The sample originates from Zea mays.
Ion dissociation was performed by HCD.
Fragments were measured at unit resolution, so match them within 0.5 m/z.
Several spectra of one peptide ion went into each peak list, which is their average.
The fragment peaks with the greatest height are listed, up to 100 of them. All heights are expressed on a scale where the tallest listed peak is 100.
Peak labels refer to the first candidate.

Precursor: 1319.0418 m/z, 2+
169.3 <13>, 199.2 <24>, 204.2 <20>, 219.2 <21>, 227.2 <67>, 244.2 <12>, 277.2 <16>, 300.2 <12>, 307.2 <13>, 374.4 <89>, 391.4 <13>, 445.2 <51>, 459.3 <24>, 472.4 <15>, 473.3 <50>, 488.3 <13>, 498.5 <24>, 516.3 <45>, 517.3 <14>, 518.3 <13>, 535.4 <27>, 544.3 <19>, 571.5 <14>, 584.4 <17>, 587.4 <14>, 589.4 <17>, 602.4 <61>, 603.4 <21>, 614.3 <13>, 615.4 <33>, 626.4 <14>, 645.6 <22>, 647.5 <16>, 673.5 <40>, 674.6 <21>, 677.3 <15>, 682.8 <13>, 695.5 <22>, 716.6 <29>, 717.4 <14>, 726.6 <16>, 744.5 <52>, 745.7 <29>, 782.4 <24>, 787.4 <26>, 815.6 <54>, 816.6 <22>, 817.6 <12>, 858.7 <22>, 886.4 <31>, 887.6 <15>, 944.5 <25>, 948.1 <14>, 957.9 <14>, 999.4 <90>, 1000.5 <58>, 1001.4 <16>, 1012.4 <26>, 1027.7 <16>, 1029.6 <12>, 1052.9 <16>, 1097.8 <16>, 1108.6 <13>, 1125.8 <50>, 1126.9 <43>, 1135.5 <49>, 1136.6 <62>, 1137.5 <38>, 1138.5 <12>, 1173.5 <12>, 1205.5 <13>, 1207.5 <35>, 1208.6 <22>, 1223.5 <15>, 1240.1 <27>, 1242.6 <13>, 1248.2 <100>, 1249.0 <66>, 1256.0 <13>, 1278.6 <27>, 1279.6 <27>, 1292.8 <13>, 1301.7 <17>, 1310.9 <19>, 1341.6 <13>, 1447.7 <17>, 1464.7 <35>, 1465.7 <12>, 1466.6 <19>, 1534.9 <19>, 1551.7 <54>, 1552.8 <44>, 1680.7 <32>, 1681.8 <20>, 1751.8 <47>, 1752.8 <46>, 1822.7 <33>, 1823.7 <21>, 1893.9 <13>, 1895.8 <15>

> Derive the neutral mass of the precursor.
Computed: 2636.069 Da. Method: (m/z − 1.00728) × 2.

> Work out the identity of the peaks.
307.2,y2 +C[Carbamidomethyl]K
535.4,y5 +GGN
695.5,y6 +C[Carbamidomethyl]
782.4,y7 +S
999.4,y9 +GC[Carbamidomethyl]
1136.6,y10 +H
1207.5,y11 +A
1278.6,y12 +A
1464.7,y14 +GE
1551.7,y15 +S
1680.7,y16 +E
1751.8,y17 +A
1822.7,y18 +A
1893.9,y19 +A
1248.2,y24 2+
516.3,b5
615.4,b6 +V
744.5,b7 +E
815.6,b8 +A
886.4,b9 +A
1173.5,b12 +AES
677.3,y6-H2O
1447.7,y14-NH3
498.5,b5-H2O
726.6,b7-H2O
1341.6,b14-H2O
488.3,a5
587.4,a6
787.4,a8
858.7,a9
745.7,b7 M+1
816.6,b8 M+1
887.6,b9 M+1
1000.5,y9 M+1
1137.5,y10 M+1
1208.6,y11 M+1
1279.6,y12 M+1
1465.7,y14 M+1
1552.8,y15 M+1
1681.8,y16 M+1
1752.8,y17 M+1
1823.7,y18 M+1

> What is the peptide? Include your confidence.
AAPEFVEAAAESGEAAHGC[Carbamidomethyl]SC[Carbamidomethyl]GGNC[Carbamidomethyl]K
P(correct): 99%

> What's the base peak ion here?
Assignment for m/z 1248.2: y24 2+, i.e. the last 24 residues (PEFVEAAAESGEAAHGCSCGGNCK), charge 2+.

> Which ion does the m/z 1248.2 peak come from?
m/z 1248.2 is y24 2+: the last 24 residues (PEFVEAAAESGEAAHGCSCGGNCK), charge 2+.

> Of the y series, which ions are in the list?
y2, y5, y6, y7, y9, y10, y11, y12, y14, y15, y16, y17, y18, y19 and y24.

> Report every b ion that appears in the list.
b5, b6, b7, b8, b9 and b12.